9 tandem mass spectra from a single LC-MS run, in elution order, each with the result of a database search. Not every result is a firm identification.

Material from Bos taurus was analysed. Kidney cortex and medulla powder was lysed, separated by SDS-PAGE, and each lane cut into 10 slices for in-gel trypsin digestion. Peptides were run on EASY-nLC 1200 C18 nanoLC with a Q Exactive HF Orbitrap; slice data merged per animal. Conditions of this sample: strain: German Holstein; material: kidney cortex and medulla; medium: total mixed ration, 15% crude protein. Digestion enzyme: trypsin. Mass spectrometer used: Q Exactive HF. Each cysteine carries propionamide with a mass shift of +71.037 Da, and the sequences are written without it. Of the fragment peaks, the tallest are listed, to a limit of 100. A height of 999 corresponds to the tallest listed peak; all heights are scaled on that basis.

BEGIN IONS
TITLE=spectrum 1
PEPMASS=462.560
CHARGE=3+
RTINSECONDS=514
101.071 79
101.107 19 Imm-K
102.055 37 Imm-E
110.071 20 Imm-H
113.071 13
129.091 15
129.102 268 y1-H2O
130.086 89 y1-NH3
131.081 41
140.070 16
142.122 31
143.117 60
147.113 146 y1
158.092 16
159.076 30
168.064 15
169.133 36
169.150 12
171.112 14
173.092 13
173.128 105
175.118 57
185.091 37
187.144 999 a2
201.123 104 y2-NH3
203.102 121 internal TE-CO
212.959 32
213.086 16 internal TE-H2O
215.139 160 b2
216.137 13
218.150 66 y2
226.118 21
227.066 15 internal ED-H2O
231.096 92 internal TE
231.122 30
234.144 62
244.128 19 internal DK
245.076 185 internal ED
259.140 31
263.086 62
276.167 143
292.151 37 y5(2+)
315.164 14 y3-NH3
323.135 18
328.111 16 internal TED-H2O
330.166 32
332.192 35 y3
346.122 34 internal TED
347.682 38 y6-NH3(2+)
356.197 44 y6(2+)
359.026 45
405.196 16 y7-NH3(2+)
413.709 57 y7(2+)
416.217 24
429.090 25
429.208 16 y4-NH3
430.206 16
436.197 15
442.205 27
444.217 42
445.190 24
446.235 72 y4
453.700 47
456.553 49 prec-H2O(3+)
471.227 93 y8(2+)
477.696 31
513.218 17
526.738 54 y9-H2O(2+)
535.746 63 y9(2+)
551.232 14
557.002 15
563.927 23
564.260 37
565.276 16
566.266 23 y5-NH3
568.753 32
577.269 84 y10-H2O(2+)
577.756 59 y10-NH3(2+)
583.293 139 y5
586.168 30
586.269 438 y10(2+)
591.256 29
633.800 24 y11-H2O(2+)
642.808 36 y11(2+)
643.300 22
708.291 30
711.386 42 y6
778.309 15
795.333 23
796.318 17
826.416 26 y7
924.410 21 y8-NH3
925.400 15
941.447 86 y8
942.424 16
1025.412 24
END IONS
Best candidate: TLTEDDKHNNAK (very strong)
PTMs: none; Cleavages seen: 11 of 11; Organism: Bos taurus

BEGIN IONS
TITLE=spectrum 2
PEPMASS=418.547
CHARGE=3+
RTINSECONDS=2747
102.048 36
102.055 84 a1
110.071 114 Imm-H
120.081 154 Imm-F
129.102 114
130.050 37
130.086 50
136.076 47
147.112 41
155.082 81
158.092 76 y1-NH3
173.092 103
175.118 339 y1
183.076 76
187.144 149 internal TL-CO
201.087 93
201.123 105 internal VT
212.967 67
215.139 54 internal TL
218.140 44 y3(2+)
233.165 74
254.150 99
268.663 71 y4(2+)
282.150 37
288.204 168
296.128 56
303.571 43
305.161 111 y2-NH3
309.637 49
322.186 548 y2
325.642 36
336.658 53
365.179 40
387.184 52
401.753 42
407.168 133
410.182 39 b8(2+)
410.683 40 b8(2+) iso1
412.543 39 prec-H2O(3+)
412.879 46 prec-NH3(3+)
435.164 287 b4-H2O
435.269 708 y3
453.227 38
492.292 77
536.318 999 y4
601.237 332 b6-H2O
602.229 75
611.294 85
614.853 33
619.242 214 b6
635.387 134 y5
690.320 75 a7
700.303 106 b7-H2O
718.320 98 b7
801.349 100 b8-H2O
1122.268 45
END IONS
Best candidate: EGEHPS(-h2o)VTLFR (very weak) / EGE(-h2o)HPSVTLFR (very weak) / E(-h2o)GEHPSVTLFR (very weak)
Too few site-determining ions to place the modification firmly.
Organism: Bos taurus

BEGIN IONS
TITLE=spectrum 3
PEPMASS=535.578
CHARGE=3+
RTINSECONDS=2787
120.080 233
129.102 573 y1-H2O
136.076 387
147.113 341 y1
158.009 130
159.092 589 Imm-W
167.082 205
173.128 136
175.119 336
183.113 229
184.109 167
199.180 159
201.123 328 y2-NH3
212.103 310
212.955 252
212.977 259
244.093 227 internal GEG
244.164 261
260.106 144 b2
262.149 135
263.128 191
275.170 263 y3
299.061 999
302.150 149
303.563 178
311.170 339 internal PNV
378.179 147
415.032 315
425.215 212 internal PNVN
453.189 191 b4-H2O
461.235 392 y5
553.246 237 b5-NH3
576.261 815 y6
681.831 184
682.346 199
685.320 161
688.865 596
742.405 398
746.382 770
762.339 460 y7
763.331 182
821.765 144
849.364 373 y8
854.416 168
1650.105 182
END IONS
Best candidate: QMPNVNASWDGEGAK as its M+1 isotope (very strong)
PTMs: none; Cleavages seen: 7 of 14; Organism: Bos taurus

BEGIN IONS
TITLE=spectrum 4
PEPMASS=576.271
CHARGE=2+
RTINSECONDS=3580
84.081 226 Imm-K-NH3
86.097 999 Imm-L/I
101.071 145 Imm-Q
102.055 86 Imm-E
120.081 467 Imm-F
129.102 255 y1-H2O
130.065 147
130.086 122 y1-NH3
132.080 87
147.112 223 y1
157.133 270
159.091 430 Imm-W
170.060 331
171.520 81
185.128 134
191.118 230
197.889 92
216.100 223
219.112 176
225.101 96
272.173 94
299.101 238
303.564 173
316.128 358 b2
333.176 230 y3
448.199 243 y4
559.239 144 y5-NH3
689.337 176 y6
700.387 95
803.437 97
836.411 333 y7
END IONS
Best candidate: WEFLQN(deam)GEK (very strong)
PTMs: deamidation on N6; Cleavages seen: 5 of 8

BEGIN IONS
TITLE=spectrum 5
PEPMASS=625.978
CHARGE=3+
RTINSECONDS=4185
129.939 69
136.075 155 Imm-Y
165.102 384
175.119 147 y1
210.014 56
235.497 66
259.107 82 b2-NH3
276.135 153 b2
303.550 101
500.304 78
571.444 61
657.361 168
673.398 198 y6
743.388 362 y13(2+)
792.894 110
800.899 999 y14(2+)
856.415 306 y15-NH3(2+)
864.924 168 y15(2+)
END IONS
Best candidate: FQDGDLTLYQSNAILR, carrying a sodium ion in place of a proton (+21.982 Da) at an undetermined site (weak)

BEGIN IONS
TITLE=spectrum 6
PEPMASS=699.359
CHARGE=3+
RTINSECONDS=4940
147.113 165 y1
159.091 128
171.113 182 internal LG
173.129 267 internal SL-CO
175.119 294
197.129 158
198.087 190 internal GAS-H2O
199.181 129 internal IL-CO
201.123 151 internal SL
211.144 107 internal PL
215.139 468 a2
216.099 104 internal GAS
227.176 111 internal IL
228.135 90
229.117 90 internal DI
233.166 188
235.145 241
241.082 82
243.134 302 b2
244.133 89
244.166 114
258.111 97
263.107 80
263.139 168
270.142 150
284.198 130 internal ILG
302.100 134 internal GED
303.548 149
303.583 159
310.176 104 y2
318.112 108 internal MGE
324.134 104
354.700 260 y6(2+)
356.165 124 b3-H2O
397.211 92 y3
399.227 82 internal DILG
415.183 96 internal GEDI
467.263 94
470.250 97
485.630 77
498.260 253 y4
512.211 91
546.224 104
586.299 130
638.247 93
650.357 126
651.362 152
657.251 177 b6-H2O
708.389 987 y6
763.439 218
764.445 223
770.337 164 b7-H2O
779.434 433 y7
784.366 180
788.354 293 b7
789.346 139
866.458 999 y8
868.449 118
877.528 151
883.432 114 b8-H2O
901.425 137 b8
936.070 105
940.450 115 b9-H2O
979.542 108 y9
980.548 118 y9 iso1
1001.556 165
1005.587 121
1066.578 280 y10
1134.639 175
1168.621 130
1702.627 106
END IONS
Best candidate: ELMGEDILGASLSAPLTSYK as its M+1 isotope (very strong)
PTMs: none; Cleavages seen: 12 of 19; Organism: Bos taurus

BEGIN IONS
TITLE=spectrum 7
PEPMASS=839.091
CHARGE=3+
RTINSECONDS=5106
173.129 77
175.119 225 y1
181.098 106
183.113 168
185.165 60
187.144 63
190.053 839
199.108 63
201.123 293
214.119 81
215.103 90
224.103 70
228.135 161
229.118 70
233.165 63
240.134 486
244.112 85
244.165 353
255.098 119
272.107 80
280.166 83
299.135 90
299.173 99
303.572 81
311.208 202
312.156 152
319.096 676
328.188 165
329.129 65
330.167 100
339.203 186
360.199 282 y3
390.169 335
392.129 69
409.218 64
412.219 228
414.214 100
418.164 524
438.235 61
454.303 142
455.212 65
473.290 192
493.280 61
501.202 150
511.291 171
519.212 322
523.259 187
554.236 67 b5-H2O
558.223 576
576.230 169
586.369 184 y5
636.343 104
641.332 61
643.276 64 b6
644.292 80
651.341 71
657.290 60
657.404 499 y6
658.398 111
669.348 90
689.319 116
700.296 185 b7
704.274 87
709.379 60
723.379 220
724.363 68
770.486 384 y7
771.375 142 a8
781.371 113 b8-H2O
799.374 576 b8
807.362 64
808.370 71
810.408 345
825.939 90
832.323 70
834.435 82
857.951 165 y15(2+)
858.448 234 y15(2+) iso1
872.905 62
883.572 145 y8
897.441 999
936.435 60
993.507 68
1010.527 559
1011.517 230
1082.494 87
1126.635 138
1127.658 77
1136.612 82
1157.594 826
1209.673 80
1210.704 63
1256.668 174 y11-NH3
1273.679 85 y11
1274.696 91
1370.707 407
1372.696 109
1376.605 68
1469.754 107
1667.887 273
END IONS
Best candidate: AEHSFAGVPCGIM(ox)DQLIALLGQR as its M+2 isotope (weak) / AEHSFAGVPCGIM(ox)DQ(deam)LIALLGQR as its M+1 isotope (weak)
The 1 Da shift has two readings: isotope or deamidation.
Organism: Bos taurus

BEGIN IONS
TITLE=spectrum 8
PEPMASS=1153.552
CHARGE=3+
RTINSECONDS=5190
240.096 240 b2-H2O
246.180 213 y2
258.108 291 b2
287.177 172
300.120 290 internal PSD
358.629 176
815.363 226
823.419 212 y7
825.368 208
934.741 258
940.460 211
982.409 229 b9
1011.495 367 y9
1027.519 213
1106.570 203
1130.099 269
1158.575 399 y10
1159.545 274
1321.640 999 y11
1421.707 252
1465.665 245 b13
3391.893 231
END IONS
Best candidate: EQPSDPQAEQELINSIEQVYFSTDSFDIVK as its M+2 isotope (strong)
PTMs: none; Cleavages seen: 8 of 29

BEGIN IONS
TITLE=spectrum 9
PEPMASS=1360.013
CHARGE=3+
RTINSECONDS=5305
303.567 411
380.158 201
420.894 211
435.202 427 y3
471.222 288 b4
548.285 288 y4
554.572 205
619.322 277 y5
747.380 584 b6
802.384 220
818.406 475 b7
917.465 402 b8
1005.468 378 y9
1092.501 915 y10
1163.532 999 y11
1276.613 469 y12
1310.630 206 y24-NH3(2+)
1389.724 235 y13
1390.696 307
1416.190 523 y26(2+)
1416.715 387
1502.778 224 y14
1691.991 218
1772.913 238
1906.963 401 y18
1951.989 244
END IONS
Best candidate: NINEYLAVVDDPPLDLQFNPSGYLLLASEEGAAIMER as its M+1 isotope (moderate) / NINEYLAVVDDPPLDLQFN(deam)PSGYLLLASEEGAAIMER (very weak)
The 1 Da shift has two readings: isotope or deamidation.
Organism: Bos taurus